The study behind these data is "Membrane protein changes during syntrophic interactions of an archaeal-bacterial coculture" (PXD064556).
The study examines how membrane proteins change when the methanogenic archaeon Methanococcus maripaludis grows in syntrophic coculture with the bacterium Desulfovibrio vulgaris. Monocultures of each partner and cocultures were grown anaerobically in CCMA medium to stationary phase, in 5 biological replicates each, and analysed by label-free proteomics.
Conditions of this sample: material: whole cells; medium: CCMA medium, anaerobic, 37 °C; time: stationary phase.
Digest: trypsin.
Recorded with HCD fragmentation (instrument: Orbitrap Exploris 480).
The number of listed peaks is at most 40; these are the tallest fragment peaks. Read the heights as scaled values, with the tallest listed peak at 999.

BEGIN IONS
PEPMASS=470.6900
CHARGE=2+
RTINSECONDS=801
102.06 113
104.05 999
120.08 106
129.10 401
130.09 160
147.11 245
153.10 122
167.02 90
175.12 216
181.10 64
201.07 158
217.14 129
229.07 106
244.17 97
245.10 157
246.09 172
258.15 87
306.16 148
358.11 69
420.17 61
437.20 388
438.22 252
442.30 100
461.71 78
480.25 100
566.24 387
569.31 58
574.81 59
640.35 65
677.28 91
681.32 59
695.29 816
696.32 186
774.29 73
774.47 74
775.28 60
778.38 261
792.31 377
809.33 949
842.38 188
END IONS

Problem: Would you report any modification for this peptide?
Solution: No, none to report.

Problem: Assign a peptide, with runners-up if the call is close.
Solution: MNEEMMR
Estimated probability: 99%

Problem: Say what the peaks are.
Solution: 102.06 imm E | 104.05 imm M | 175.12 y(1) | 229.07 b(2)-NH3 | 246.09 b(2) | 306.16 y(2) | 358.11 b(3)-NH3 | 420.17 y(3)-NH3 | 437.20 y(3) | 566.24 y(4) | 677.28 y(5)-H2O | 695.29 y(5) | 792.31 y(6)-NH3 | 809.33 y(6)

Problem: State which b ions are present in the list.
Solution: b2.

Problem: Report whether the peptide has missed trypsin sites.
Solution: Zero.

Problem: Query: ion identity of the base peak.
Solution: The signal at m/z 104.05 corresponds to imm M, namely the immonium ion of methionine.

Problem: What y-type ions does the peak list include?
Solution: y1, y2, y3, y4, y5 and y6.